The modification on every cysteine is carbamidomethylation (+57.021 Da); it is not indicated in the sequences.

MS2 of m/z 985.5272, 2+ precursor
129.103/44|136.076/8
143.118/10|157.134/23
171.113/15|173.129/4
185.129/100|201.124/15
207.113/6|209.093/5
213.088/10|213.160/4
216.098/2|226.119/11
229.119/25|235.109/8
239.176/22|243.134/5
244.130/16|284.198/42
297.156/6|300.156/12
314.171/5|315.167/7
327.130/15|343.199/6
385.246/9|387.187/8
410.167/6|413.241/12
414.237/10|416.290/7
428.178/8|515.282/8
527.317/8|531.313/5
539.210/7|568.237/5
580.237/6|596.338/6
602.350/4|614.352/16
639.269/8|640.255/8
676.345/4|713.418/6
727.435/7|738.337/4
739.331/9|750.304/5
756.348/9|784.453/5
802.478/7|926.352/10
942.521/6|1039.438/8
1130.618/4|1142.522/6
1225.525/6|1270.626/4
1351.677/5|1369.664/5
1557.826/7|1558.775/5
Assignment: IAVEPDNTGTAVSLADKVLG, probability 90%
Precursor mass error: +1.6 ppm | Explained intensity: 44% | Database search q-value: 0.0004 | Observed mass: 1969.040 Da | Residues the ladder does not order: I1-A2, P5-V12, S13-L14, K17-G20
Peaks accounted for: 157.134 (a2) | 171.113 (y2-H2O) | 185.129 (b2) | 284.198 (b3) | 300.156 (int(AVE)) | 315.167 (int(ADK)) | 327.130 (int(PDN)) | 343.199 (int(DKV)) | 385.246 (a4) | 387.187 (int(SLAD)) | 413.241 (b4) | 414.237 (int(ADKV)) | 416.290 (y4) | 428.178 (int(PDNT)) | 531.313 (y5) | 602.350 (y6) | 784.453 (y8-H2O) | 802.478 (y8) | 1351.677 (b14-NH3) | 1557.826 (y16)

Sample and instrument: In terms of species, the sample is from Neurospora crassa. Experimental condition: strain: FGSC 2489; genotype: wild type; medium: Vogel's salts, pre-grown on 2% sucrose; treatment: cellobiose; dose: 0.5%; time: 2 minute. The digestion used trypsin. Mass spectrometer: Q Exactive.